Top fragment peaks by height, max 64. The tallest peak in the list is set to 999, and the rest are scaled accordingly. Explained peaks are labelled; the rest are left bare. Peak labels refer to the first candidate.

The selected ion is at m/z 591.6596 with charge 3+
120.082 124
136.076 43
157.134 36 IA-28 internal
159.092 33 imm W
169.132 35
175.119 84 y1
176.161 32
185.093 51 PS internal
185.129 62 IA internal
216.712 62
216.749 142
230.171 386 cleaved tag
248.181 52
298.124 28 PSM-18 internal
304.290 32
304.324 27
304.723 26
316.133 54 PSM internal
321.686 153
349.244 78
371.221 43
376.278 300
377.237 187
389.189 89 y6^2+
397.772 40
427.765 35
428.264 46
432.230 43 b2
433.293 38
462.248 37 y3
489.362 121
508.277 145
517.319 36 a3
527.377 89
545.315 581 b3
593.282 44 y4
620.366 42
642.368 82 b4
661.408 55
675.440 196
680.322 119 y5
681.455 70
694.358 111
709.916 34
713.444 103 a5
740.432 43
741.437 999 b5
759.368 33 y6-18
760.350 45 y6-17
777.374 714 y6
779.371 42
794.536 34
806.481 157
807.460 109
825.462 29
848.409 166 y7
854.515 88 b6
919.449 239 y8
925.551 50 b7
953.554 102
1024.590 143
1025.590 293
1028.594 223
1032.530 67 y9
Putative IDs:
#1 [TMT6plex]-DSLPVIAAPSMWTR, probability 99%
Modifications: a TMT 6/10/11-plex tag on the N-terminus
Formula: C77[13C]4H130N19[15N]O22S
Calculated mass: 1771.9494 Da
Error: +4.3 ppm
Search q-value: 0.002
Protein's organism: Rattus norvegicus
Measured neutral mass: 1771.957 Da
Order not shown by the fragments: D1-S2, W12-T13

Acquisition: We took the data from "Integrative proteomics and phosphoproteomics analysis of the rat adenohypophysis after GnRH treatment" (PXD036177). Source organism: Rattus norvegicus. Experimental condition: material: adenohypophysis; multiplexed conditions: negative control and GnRH (gonadorelin) treated. Enzyme used for proteolysis: trypsin. The peptide ions were fragmented by HCD; the mass spectrometer was Q Exactive HF.